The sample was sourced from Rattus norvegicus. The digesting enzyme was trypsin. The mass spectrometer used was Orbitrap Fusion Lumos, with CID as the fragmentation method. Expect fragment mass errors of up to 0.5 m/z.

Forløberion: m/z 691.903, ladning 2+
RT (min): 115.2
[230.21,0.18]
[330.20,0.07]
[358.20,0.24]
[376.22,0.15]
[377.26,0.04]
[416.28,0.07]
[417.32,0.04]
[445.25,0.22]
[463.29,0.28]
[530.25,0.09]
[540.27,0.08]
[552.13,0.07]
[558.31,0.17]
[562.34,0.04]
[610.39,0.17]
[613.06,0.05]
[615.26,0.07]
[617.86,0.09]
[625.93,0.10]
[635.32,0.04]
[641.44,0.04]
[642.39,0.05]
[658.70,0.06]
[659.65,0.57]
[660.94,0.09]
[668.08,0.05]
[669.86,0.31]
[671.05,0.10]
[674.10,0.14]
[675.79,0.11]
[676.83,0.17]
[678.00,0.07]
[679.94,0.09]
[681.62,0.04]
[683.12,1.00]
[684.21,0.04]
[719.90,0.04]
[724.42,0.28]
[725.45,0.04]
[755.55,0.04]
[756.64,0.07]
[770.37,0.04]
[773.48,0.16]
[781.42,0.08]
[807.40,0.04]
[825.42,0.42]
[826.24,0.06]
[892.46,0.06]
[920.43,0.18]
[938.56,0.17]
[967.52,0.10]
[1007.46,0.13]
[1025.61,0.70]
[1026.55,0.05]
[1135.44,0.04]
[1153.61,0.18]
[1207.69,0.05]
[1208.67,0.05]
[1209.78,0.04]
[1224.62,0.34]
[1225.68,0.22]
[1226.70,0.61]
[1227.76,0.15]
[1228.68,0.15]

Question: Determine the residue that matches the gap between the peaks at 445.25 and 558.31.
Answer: Peak-to-peak difference 113.06; matches leucine or isoleucine (L/I), residue mass 113.08.

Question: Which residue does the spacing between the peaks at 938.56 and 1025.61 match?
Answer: A difference of 87.05 is observed; it matches serine (S), residue mass 87.03.

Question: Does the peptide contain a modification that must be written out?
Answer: Yes, the peptide has a TMT 6/10/11-plex tag on the N-terminus and a TMT 6/10/11-plex tag on K8.

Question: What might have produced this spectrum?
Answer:
#1 [TMT6plex]-QSLTNFSK[TMT6plex] (confident, 99%)

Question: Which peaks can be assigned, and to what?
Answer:
330.20  a1+
358.20  b1+
376.22  y1+
377.26  y1+ M+1
445.25  b2+
463.29  y2+
530.25  a3+
540.27  b3-H2O+
558.31  b3+
610.39  y3+
641.44  b4-H2O+
642.39  b4-NH3+
683.12  precursor-H2O++
724.42  y4+
725.45  y4+ M+1
755.55  b5-H2O+
773.48  b5+
807.40  y5-H2O+
825.42  y5+
826.24  y5+ M+1
892.46  a6+
920.43  b6+
938.56  y6+
1007.46  b7+
1025.61  y7+
1026.55  y7+ M+1